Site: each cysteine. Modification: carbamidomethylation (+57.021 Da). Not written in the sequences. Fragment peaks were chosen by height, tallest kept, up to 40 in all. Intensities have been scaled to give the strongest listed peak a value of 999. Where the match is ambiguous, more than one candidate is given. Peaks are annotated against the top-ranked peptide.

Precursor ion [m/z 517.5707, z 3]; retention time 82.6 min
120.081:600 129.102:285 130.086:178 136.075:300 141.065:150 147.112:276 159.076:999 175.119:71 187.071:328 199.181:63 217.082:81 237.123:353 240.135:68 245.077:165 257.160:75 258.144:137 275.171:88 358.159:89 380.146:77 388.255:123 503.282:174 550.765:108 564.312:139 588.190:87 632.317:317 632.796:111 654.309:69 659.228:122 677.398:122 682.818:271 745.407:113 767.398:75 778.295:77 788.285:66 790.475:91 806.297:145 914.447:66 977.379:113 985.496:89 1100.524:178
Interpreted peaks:
147.112 → y1
275.171 → y2
388.255 → y3
503.282 → y4
745.407 → y6
1100.524 → y9
550.765 → y9^2
682.818 → y11^2
187.071 → b2
588.190 → b5
659.228 → b6
806.297 → b7
129.102 → y1-H2O
130.086 → y1-NH3
257.160 → y2-H2O
258.144 → y2-NH3
788.285 → b7-H2O
159.076 → a2
217.082 → int ED-CO
245.077 → int ED
358.159 → int LED
120.081 → imm F
136.075 → imm Y
Candidate: DATYDAFLEDLQK plus a sodium ion in place of a proton (+21.982 Da), site not determined
Certainty: 0.90
Protein match: ADF-H domain-containing protein (100113672, A0A7M7LJ61); Position in protein: 46-58; Precursor neutral mass: 1549.690 Da

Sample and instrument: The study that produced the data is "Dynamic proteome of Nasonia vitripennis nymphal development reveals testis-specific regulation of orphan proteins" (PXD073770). The biological source of the sample is Nasonia vitripennis. For digestion, trypsin was used. MS instrument: Q Exactive HF.